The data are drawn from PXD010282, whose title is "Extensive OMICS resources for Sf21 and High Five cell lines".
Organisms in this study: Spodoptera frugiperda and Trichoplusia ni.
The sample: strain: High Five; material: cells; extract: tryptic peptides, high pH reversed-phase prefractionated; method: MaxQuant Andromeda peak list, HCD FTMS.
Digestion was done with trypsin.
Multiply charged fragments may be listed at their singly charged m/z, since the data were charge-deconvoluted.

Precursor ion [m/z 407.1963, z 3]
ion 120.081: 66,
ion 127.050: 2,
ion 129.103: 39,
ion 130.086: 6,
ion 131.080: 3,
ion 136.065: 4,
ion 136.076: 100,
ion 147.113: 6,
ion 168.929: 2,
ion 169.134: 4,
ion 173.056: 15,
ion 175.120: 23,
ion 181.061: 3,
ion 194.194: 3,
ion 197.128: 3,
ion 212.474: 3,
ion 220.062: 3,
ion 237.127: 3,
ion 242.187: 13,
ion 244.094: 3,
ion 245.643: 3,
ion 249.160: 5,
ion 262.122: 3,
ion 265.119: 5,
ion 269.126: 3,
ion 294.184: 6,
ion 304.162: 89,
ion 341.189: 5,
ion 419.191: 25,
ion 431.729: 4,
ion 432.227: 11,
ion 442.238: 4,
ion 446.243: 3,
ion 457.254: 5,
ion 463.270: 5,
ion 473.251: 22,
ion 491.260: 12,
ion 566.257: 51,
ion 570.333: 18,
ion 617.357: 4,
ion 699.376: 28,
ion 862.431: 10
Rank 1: KFNTYFDER
Conf.: 0.98
Modified residues: none; Chemical formula: C56H78N14O17; Monoisotopic mass: 1218.5669 Da; Mass error: +0.1 ppm; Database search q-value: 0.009; Measured neutral mass: 1218.567 Da; Order not shown by the fragments: K1-T4
Marked peaks:
ion 120.081: 66 "imm(F)",
ion 127.050: 2 "?",
ion 129.103: 39 "?",
ion 130.086: 6 "?",
ion 131.080: 3 "?",
ion 136.065: 4 "?",
ion 136.076: 100 "imm(Y)",
ion 147.113: 6 "?",
ion 168.929: 2 "?",
ion 169.134: 4 "?",
ion 173.056: 15 "?",
ion 175.120: 23 "y1",
ion 181.061: 3 "?",
ion 194.194: 3 "?",
ion 197.128: 3 "?",
ion 212.474: 3 "?",
ion 220.062: 3 "?",
ion 237.127: 3 "b4-H2O²⁺",
ion 242.187: 13 "?",
ion 244.094: 3 "?",
ion 245.643: 3 "?",
ion 249.160: 5 "?",
ion 262.122: 3 "?",
ion 265.119: 5 "int TY",
ion 269.126: 3 "?",
ion 294.184: 6 "?",
ion 304.162: 89 "y2",
ion 341.189: 5 "?",
ion 419.191: 25 "y3",
ion 431.729: 4 "?",
ion 432.227: 11 "?",
ion 442.238: 4 "?",
ion 446.243: 3 "?",
ion 457.254: 5 "?",
ion 463.270: 5 "a4",
ion 473.251: 22 "b4-H2O",
ion 491.260: 12 "b4",
ion 566.257: 51 "y4",
ion 570.333: 18 "?",
ion 617.357: 4 "?",
ion 699.376: 28 "?",
ion 862.431: 10 "?"